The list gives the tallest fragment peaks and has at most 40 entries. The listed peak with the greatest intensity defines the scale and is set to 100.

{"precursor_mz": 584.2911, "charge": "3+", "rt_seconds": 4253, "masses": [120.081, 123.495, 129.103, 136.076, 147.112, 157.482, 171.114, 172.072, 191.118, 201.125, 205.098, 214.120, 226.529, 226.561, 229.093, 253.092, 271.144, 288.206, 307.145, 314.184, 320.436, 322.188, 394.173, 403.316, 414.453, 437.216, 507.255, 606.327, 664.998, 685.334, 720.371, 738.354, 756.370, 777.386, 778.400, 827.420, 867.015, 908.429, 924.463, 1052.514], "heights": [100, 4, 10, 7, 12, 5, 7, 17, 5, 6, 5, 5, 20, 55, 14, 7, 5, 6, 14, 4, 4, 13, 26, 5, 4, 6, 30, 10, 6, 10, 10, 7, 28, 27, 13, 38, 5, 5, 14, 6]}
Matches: {"ALHDTFAAFGNVLSC(+57.02)K": 0.99}
Modified residues: carbamidomethylation on C15 | Calculated mass: 1749.8508 Da | Bonds covered: 12 of 15
Peak identities: immonium F at 120.08, y1-18 at 129.10, y1 at 147.11, int(GN) at 172.07, int(LS) at 201.13, int(FG) at 205.10, int(NV) at 214.12, int(HD) at 253.09, y2 at 307.15, b3 at 322.19, y3 at 394.17, b4 at 437.22, y4 at 507.26, y5 at 606.33, b6 at 685.33, y6 at 720.37, b7-18 at 738.35, b7 at 756.37, y7 at 777.39, b8 at 827.42, y8 at 924.46

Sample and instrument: The material is from Fomitopsis pinicola. Protein digestion was performed with trypsin. What were the spectra measured on? Orbitrap Exploris 480.